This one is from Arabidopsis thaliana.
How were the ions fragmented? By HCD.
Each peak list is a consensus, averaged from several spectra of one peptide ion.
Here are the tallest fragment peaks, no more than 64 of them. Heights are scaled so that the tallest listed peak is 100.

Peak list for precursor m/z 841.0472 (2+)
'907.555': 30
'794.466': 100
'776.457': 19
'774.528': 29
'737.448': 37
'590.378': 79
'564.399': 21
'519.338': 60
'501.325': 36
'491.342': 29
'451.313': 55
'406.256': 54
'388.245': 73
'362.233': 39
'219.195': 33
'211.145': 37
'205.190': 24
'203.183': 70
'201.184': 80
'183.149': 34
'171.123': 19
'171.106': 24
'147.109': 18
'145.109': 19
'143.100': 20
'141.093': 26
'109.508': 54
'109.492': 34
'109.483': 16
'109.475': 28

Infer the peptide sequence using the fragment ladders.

The precursor ion (m/z 841.0472, charge 2+) has a neutral mass of 1680.080 Da.

Here is the y series, read from the C-terminus and starting from water plus a proton (19.018):
y1 451.313: +432.295 = K(+304.21)
y2 564.399: +113.086 = L/I
y4 774.528: +210.129 = perhaps L/I + P (order unknown)
From: last y ion; to: whole peptide (MH+); difference: 906.56 = a gap (residues unknown)

For the b series, read from the N-terminus and start from a proton (1.007):
b1 406.256: +405.249 = T with the terminal +304.21
b2 519.338: +113.082 = L/I
b3 590.378: +71.040 = A
b4 737.448: +147.070 = F
b5 794.466: +57.018 = G
b6 907.555: +113.089 = L/I

From these steps alone: (+304.21)-TLAFGL{210.129}LK(+304.21). Leu and Ile weigh the same, so both are written L.

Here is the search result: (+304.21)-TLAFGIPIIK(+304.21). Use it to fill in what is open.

210.129 Da is PI, whose residues add up to 210.137.
The whole peptide comes to 1680.080 Da, against 1680.080 measured.

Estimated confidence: 0.99
Marked peaks: {"794.466": "b5", "590.378": "b3", "519.338": "b2", "451.313": "y1", "406.256": "b1", "211.145": "int. IP", "737.448": "b4", "501.325": "b2-H2O", "183.149": "int. IP-CO", "907.555": "b6", "491.342": "a2", "774.528": "y4", "564.399": "y2", "776.457": "b5-H2O"}